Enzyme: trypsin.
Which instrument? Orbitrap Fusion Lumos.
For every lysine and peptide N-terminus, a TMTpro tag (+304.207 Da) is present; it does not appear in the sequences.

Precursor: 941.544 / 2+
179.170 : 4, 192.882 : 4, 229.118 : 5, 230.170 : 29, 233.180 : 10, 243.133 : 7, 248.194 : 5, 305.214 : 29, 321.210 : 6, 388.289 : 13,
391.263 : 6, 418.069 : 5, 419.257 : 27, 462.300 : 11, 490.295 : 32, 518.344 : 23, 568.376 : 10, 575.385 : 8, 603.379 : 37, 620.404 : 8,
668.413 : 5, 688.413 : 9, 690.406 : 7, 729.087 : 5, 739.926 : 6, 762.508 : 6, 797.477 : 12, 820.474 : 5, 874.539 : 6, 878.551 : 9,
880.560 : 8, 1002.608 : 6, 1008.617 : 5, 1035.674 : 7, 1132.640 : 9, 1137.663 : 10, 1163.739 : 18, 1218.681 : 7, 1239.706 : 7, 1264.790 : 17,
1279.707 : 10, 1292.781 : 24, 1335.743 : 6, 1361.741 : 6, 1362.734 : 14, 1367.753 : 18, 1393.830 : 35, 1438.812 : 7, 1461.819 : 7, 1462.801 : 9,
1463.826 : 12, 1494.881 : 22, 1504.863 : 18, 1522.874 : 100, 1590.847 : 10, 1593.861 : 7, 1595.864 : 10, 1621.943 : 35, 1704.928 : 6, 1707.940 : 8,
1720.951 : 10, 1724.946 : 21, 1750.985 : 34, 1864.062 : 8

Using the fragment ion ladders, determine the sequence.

In neutral form, the 2+ precursor at m/z 941.544 has a mass of 1881.073 Da.

For the b series, read from the N-terminus and start from a proton (1.007):
b1 419.257: +418.250 = N with the terminal +304.21
b2 490.295: +71.038 = A
b3 603.379: +113.084 = L/I
b4 1035.674: +432.295 = K(+304.21)
b5 1163.739: +128.065 = Q
b6 1292.781: +129.042 = E
b7 1393.830: +101.049 = T
b8 1522.874: +129.044 = E
b9 1621.943: +99.069 = V
b10 1750.985: +129.042 = E
Subtract the last b ion from the whole peptide (MH+, less water): 113.09 = L/I

The matched peptide is NALKQETEVEL, calculated mass 1881.070 Da. Caveat: nothing in these steps tells L from I.

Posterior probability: 0.99
Assigned peaks: 1279.707 [y8], 1463.826 [y10], 419.257 [b1], 490.295 [b2], 603.379 [b3], 1035.674 [b4], 1163.739 [b5], 1292.781 [b6], 1393.830 [b7], 1522.874 [b8], 1621.943 [b9], 1750.985 [b10], 243.133 [y2-H2O], 688.413 [b7-H2O++], 1504.863 [b8-H2O], 391.263 [a1], 462.300 [a2], 575.385 [a3], 1264.790 [a6], 1494.881 [a8], 229.118 [int. EV], 690.406 [int. KQE], 305.214 [tag ion]